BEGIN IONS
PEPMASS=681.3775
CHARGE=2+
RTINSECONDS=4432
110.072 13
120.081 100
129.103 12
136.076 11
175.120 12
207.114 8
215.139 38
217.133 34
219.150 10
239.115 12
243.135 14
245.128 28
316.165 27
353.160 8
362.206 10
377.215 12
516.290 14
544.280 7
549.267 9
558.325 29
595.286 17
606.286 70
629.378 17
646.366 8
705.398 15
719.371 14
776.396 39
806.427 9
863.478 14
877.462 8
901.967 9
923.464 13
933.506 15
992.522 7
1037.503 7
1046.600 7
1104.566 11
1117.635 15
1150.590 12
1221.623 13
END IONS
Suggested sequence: PFAIDIFPVTNK, secure
Molecular formula: C66H100N14O17
Calculated mass: 1360.7391 Da
Error: +1.0 ppm
Matched intensity: 41%
Cleavages seen: 7 of 11
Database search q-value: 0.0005
Protein match: Inactive C-alpha-formylglycine-generating enzyme 2 (SUMF2, Q8NBJ7)
Precursor neutral mass: 1360.740 Da
Residues whose order the peaks leave open: P1-F2, P8-V9, T10-K12
Annotation: y(3) at 362.206 | y(5) at 558.325 | y(6) at 705.398 | y(8) at 933.506 | y(9) at 1046.600 | y(10) at 1117.635 | b(2) at 245.128 | b(3) at 316.165 | b(5) at 544.280 | y(1)-18 at 129.103 | a(2) at 217.133 | immonium F at 120.081

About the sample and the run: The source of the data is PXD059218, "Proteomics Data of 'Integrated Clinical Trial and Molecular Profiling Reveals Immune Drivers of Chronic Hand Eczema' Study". Taxon: Homo sapiens. This study profiled chronic hand eczema patients and ran a placebo-controlled trial of dupilumab over 16 weeks. Shotgun proteomics was done on lesional skin biopsies at baseline and week 16, and on serum from patients and healthy donors. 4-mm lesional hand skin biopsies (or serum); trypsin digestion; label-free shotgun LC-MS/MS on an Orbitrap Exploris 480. Conditions of this sample: material: skin. Enzyme used for proteolysis: trypsin. Acquired on Orbitrap Exploris 480 with HCD.